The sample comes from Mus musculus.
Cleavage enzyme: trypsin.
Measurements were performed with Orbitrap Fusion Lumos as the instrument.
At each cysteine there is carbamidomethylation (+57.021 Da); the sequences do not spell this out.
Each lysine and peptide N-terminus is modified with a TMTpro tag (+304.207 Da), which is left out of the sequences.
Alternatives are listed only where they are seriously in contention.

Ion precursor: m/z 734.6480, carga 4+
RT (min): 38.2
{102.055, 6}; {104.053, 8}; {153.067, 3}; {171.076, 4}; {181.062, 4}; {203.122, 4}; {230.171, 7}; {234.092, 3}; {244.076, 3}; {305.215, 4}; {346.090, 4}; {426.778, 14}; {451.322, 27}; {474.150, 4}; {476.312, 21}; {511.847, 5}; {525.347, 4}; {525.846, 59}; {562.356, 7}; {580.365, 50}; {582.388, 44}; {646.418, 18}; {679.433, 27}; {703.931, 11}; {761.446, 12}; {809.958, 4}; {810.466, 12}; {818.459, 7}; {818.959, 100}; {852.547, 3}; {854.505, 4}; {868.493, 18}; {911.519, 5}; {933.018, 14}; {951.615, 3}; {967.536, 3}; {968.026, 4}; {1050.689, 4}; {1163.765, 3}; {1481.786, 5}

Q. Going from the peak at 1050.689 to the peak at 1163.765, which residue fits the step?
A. The two peaks differ by 113.076; this matches leucine or isoleucine (L/I), residue mass 113.084.

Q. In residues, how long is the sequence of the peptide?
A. 17 residues long.

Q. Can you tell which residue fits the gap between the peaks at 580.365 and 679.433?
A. A difference of 99.068 is observed; it matches valine (V), residue mass 99.068.

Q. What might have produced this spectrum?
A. KDVVIQDDDVECTMVEK
Estimated probability: 0.99

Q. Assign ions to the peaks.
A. imm. E = 102.06; imm. M = 104.05; intact tag = 305.22; internal DDD = 346.09; b2++ = 426.78; y1+ = 451.32; internal QDDD = 474.15; b3++ = 476.31; b4++ = 525.85; y2-H2O+ = 562.36; y2+ = 580.37; b5++ = 582.39; b6++ = 646.42; y3+ = 679.43; b7++ = 703.93; b8++ = 761.45; b9-H2O++ = 809.96; b9++ = 818.96; b2+ = 852.55; b10++ = 868.49; y5+ = 911.52; b11++ = 933.02; b3+ = 951.62; b4+ = 1050.69; b5+ = 1163.77